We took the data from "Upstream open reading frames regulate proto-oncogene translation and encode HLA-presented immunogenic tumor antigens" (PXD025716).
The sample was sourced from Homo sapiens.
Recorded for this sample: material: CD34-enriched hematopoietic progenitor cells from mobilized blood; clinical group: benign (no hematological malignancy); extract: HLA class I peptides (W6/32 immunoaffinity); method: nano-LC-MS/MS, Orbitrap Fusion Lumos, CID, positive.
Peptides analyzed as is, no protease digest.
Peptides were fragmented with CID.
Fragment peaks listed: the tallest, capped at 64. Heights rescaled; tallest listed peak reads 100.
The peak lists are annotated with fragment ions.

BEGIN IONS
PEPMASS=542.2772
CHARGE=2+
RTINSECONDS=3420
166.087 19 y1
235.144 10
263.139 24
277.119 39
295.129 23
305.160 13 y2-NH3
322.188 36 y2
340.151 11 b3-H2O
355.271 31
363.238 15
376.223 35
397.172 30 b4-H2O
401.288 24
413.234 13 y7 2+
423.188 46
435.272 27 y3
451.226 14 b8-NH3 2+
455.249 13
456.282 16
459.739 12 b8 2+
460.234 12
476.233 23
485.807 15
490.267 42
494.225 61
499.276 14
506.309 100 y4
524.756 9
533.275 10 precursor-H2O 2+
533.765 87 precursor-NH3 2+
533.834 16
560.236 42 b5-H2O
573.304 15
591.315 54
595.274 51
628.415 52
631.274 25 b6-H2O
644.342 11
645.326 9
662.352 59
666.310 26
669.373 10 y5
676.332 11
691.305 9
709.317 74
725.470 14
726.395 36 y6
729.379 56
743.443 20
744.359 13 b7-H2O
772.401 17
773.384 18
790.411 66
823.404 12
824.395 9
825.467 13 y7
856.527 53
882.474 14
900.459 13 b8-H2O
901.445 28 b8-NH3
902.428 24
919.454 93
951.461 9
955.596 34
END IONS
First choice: EEVGYAIRF [0.99]
Precursor error: +0.2 ppm; Protein's organism: Homo sapiens; Measured neutral mass: 1082.540 Da; Order taken from the database: none
Further peaks fit a co-eluting peptide: AEFKEAFQL, 2+, precursor 541.78. Ions: 676.332 b6 | 823.404 b7 | 882.474 y7 | 951.461 b8